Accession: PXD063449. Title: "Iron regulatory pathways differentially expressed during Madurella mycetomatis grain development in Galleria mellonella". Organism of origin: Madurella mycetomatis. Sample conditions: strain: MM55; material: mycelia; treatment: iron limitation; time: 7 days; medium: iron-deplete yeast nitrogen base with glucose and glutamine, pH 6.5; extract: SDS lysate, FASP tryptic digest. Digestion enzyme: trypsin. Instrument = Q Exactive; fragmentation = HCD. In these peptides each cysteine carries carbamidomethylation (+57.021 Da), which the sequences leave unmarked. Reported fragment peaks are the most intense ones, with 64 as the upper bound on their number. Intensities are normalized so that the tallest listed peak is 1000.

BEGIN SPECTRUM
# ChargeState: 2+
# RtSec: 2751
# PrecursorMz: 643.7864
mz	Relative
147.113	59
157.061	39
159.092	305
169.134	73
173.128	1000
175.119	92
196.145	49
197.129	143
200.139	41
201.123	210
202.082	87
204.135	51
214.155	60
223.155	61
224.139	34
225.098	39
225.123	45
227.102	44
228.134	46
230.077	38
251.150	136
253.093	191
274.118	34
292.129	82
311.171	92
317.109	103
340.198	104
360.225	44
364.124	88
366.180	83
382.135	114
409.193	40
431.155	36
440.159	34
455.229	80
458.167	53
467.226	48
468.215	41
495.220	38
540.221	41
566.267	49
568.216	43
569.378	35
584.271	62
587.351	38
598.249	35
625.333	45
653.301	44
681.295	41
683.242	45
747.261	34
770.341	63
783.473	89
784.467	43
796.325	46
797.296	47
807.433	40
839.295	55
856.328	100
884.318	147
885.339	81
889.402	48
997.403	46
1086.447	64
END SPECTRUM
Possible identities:
1. SLSNDWEDHLA	80%
Peak annotations: imm. W at 159.092, a2 at 173.128, b2 at 201.123, internal SND at 317.109, y3 at 340.198, internal EDH-H2O at 364.124, internal DHL at 366.180, internal EDH at 382.135, internal DWE at 431.155, y4 at 455.229, internal EDHL at 495.220, y5-H2O at 566.267, internal WEDH at 568.216, y5 at 584.271, y6 at 770.341, y9 at 1086.447